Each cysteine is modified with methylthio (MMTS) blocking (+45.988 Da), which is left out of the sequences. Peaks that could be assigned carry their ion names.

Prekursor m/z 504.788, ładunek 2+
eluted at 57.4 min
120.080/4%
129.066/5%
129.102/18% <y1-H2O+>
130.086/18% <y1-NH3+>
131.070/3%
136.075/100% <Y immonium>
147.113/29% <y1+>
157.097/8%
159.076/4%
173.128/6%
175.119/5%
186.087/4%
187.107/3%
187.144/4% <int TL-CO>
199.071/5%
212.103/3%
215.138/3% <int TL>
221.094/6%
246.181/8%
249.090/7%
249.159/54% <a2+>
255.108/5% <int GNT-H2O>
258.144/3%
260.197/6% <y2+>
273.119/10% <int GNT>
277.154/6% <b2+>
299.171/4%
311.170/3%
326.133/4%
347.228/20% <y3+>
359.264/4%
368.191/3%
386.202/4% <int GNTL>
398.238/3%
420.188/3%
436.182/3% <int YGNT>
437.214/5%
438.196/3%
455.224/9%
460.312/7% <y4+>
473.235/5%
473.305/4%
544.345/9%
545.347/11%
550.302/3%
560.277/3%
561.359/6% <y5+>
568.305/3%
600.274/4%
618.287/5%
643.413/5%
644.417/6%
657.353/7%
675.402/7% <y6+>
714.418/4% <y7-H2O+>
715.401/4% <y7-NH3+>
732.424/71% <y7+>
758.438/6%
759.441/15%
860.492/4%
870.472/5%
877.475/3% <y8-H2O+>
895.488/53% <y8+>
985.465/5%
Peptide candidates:
  IYGNTLSIK (99%)
Modifications: none | Elemental formula: C46H77N11O14 | Calculated mass: 1007.5651 Da | Explained intensity: 67% | Backbone bonds with an ion: 8 of 8 | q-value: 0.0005 | Protein match: Phosphoglucomutase 1, chloroplastic (PGM1, A0A2R6W0K6) | Position in protein: 241-249 | Order not fixed by the main ion series: none

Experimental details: The specimen is from Marchantia polymorpha. The sample was digested using trypsin. Instrument: Orbitrap Exploris 480, HCD.